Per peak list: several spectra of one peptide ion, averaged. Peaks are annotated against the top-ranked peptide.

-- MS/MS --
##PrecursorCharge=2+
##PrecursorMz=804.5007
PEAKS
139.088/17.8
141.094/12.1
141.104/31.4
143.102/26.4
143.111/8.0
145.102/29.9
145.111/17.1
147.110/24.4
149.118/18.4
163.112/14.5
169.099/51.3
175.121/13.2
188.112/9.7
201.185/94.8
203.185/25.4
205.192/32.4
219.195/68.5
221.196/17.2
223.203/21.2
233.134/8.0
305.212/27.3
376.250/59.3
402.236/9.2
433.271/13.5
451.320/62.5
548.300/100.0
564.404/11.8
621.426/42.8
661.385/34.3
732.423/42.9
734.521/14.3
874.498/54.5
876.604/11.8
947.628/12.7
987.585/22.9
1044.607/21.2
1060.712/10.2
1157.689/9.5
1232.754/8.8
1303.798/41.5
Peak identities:
- y1, 451.320
- y2, 564.404
- y3, 621.426
- y4, 734.521
- y7, 947.628
- y8, 1060.712
- y10, 1232.754
- b1, 376.250
- b2, 433.271
- b3, 548.300
- b4, 661.385
- b5, 732.423
- b7, 874.498
- b8, 987.585
- b9, 1044.607
- b10, 1157.689
- intact tag, 305.212
Candidate: [+304.2054]-AGDIAAAIGLK[+304.2054]
Posterior probability: 99%
Mods: an iTRAQ 8-plex tag on the N-terminus and an iTRAQ 8-plex tag on K11
Formula: C58[13C]14H126N18[15N]2O20
Share of listed intensity explained: 48%
Bond coverage: 9 of 10
From protein: Elongation factor G (fusA, P0A6M8)
Residues: 379-389
Organism: Escherichia coli
Order not fixed by the main ion series: none

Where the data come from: Organism(s): Escherichia coli. Precursor fragmentation: HCD.